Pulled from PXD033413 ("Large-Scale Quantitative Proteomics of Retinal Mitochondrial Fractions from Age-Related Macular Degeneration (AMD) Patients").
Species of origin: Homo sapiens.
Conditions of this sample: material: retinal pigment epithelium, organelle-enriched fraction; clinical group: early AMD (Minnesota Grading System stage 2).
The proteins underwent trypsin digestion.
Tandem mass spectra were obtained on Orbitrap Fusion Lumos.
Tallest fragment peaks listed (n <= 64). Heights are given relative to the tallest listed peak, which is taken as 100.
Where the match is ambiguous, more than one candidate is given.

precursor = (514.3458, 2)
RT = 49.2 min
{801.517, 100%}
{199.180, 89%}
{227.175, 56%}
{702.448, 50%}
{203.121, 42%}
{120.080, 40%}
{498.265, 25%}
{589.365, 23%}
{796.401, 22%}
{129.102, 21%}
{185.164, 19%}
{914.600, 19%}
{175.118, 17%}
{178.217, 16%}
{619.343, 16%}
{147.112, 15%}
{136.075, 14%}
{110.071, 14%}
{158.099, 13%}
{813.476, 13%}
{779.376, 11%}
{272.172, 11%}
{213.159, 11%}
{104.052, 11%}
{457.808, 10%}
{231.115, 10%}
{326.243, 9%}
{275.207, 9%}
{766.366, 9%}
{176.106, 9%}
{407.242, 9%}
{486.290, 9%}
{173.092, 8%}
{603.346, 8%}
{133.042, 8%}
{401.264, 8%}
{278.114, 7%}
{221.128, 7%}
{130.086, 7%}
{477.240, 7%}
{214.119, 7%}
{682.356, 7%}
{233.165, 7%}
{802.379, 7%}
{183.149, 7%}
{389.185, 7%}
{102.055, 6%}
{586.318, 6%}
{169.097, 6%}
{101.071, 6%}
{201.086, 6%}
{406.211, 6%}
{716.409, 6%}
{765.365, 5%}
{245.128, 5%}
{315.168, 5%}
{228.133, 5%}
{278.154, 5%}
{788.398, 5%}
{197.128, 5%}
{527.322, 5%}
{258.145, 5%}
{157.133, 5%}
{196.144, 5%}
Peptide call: LIVLNSLKK
Confidence: 50%
Not ruled out: LLVLNSLKK (confidence 50%)
Mass alone cannot separate the I and L versions.
Labelled peaks (best match): [(129.102, "y1-H2O"), (130.086, "y1-NH3"), (147.112, "y1"), (185.164, "int. IV-CO"), (199.180, "a2"), (213.159, "int. IV"), (227.175, "b2"), (228.133, "int. LN"), (275.207, "y2"), (315.168, "int. LNS"), (326.243, "b3"), (401.264, "y7 2+"), (457.808, "y8 2+"), (589.365, "y5"), (702.448, "y6"), (801.517, "y7"), (914.600, "y8")]